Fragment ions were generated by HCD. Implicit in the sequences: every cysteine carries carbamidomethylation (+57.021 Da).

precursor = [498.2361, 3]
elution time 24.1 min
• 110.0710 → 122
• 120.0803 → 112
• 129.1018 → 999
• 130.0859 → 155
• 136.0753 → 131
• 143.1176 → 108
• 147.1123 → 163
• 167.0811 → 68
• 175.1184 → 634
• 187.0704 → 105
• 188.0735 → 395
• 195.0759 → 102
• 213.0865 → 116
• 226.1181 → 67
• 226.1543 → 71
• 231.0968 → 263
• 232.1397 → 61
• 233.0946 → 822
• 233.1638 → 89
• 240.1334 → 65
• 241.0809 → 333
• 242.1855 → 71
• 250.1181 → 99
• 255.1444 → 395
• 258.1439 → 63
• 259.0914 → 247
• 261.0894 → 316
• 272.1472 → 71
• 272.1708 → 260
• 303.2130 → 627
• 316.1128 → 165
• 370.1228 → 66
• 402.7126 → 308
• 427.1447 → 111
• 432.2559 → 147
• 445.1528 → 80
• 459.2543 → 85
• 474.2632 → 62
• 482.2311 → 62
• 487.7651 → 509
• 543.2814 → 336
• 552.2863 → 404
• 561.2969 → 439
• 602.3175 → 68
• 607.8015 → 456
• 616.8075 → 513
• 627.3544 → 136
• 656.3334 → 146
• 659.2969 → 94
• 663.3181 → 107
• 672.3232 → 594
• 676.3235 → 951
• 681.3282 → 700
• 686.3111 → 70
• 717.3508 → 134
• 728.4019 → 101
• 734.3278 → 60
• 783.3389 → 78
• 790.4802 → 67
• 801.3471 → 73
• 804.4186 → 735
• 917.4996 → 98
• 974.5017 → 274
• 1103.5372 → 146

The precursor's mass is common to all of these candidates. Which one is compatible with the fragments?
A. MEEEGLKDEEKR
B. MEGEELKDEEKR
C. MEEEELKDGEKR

A.

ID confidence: almost certain
What each peak is:
* 175.1184 = y1
* 187.0704 = internal EG
* 231.0968 = internal EE-CO
* 233.0946 = a2
* 240.1334 = internal EK-H2O
* 241.0809 = internal EE-H2O
* 242.1855 = internal LK
* 258.1439 = internal EK
* 259.0914 = internal EE
* 261.0894 = b2
* 272.1472 = y4-H2O++
* 303.2130 = y2
* 316.1128 = internal EEG
* 402.7126 = y6++
* 432.2559 = y3
* 445.1528 = internal EEEG
* 459.2543 = y7++
* 487.7651 = y8++
* 543.2814 = y4-H2O
* 552.2863 = y9++
* 561.2969 = y4
* 607.8015 = y10-H2O++
* 616.8075 = y10++
* 659.2969 = y5-NH3
* 672.3232 = y11-H2O++
* 676.3235 = y5
* 681.3282 = y11++
* 804.4186 = y6
* 917.4996 = y7